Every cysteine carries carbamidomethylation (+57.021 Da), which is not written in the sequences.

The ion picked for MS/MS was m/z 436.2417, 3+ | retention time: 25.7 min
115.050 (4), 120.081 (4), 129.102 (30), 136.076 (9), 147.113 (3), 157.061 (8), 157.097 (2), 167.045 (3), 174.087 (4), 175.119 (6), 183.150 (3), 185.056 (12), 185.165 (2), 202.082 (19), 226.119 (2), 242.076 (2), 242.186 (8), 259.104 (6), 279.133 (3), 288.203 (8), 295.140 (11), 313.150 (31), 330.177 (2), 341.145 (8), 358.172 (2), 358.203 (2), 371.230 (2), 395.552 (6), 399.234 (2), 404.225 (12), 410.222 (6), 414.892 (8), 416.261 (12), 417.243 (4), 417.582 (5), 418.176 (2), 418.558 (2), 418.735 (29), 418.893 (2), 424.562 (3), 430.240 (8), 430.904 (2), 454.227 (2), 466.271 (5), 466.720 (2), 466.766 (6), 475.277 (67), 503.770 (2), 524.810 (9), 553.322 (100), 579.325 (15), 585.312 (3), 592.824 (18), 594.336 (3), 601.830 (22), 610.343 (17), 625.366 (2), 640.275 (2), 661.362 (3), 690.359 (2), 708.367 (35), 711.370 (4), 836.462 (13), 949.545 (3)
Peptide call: SNGVIKEYQIR
Confidence: 0.99
Formula: C57H95N17O18; Error: -0.6 ppm; Explained intensity: 75%; Bonds covered: 10 of 10; Order not fixed by the main ion series: none
Ion assignments:
- 129.102: int(GV-CO)
- 136.076: imm Y
- 157.097: int(GV)
- 174.087: a2+
- 175.119: y1+
- 185.056: b2-NH3+
- 202.082: b2+
- 242.076: b3-NH3+
- 242.186: int(IK)
- 259.104: b3+
- 288.203: y2+
- 330.177: a4+
- 341.145: b4-NH3+
- 358.172: b4+
- 371.230: int(IKE)
- 399.234: y3-NH3+
- 410.222: y6-NH3++
- 416.261: y3+
- 418.735: y6++
- 430.240: precursor-H2O+++
- 454.227: b5-NH3+
- 466.271: y7-H2O++
- 466.766: y7-NH3++
- 475.277: y7++
- 524.810: y8++
- 553.322: y9++
- 579.325: y4+
- 601.830: y10-NH3++
- 610.343: y10++
- 690.359: y5-H2O+
- 708.367: y5+
- 711.370: b7-NH3+
- 836.462: y6+
- 949.545: y7+

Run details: Recorded for this sample: run type: standard. Fragmentation: HCD. No biological sample was used; the peptides were synthesised.